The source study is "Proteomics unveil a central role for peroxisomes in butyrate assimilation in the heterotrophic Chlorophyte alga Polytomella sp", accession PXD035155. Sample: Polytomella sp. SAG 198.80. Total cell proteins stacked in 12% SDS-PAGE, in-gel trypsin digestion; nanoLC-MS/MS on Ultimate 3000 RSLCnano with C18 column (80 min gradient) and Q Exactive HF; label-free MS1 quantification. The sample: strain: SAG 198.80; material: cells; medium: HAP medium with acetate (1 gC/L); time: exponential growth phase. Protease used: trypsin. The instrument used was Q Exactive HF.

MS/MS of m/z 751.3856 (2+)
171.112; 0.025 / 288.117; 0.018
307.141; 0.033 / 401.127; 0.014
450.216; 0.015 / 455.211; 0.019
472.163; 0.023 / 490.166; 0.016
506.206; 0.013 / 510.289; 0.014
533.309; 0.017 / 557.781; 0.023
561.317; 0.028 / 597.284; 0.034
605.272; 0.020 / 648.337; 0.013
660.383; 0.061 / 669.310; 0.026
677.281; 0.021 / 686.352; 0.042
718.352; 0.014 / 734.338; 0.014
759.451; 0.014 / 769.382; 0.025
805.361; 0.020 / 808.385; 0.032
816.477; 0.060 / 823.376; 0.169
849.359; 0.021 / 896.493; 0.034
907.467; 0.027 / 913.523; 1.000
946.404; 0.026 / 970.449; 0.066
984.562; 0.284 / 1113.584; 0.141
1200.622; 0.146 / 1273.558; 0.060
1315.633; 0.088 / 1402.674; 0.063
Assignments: y8 (913.523), y9 (984.562), y11 (1200.622), y13 (1402.674), y5 (660.383), y7 (816.477), y8-NH3 (896.493), y4 (561.317), SEA internal (288.117), y6 (759.451)
Matches:
- VSDSEAPGVVLC[Carbamidomethyl]LR (99%)
Formula: C63H108N18O22S; Calculated mass: 1500.7606 Da; Precursor mass error: -2.6 ppm; Explained intensity: 61%; From protein: Golgi apparatus protein 1 (PPAR00522_LOCUS16388, A0A7S0YM23); Protein positions: 129-142; Stretches of unproven order: S2-D3, S4-E5, L11-R14